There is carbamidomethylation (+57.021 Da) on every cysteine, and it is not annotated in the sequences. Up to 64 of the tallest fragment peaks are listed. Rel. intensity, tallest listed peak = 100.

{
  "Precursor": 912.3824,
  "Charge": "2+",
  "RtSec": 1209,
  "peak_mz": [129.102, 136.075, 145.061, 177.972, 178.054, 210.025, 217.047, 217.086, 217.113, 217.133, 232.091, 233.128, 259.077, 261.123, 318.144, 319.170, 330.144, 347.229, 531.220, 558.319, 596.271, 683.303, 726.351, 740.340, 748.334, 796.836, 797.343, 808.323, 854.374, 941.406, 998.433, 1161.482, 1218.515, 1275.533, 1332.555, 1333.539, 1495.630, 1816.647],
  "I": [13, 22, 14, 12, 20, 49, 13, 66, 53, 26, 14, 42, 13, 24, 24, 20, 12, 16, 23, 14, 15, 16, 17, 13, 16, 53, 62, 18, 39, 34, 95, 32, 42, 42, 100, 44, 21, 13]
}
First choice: SGSPYGGGYGSGGGSGGYGSR
Assignment confidence: high, 99%
Alternatives: none
Calculated mass: 1822.7507 Da
Precursor mass error: -0.2 ppm
Share of listed intensity explained: 66%
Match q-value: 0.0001
Protein match: Heterogeneous nuclear ribonucleoprotein A3 (HNRNPA3, P51991)
Protein's organism: Homo sapiens
Cleavage: one end was not made by the enzyme
What each peak is: 319.170 -> y3; 596.271 -> y6; 683.303 -> y7; 740.340 -> y8; 797.343 -> y9; 854.374 -> y10; 941.406 -> y11; 998.433 -> y12; 1161.482 -> y13; 1218.515 -> y14; 1275.533 -> y15; 1332.555 -> y16; 1495.630 -> y17; 796.836 -> y18^2+; 145.061 -> b2; 232.091 -> b3; 531.220 -> b6-18; 808.323 -> b9-18; 233.128 -> int. PY-28; 261.123 -> int. PY; 318.144 -> int. PYG; 136.075 -> immonium Y

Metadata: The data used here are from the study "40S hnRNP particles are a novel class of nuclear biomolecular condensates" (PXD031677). Organism(s): Homo sapiens. The digesting enzyme was trypsin.